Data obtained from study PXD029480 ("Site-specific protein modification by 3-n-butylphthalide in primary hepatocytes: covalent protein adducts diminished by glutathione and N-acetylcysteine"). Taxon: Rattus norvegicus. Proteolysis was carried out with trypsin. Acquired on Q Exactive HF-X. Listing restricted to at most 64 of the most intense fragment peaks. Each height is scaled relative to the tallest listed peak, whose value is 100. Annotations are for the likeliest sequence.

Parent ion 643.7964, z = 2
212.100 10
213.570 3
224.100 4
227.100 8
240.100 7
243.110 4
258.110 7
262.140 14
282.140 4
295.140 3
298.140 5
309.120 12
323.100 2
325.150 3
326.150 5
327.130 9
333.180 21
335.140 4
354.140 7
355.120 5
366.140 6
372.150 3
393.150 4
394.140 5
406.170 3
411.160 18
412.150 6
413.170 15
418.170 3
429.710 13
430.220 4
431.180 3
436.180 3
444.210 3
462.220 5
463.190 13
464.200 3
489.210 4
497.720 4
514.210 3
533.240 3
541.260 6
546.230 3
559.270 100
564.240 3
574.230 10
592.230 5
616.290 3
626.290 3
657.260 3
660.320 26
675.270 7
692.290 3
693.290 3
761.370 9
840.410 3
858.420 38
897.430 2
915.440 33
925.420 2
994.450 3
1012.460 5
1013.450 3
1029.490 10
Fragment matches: {"b3-H2O": 240.100, "internal GAN": 243.110, "b3": 258.110, "y2": 262.140, "internal PEA": 298.140, "y3": 333.180, "b4-H2O": 354.140, "b4-NH3": 355.120, "b4": 372.150, "b5-H2O": 411.160, "b5-NH3": 412.150, "internal PEAD": 413.170, "y8++": 429.710, "y4-H2O": 444.210, "y4": 462.220, "y5-H2O": 541.260, "y5": 559.270, "y6": 660.320, "y7": 761.370, "y8-H2O": 840.410, "y8": 858.420, "y9-H2O": 897.430, "y9": 915.440, "y10-NH3": 1012.460, "y10": 1029.490}
Sequence: EGANGPTTPEADK
Probability: 99%
Molecular formula: C52H83N15O23
Monoisotopic mass: 1285.5786 Da
Error: -0.3 ppm
Bonds covered: 9 of 12
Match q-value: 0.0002
Taxon: Rattus norvegicus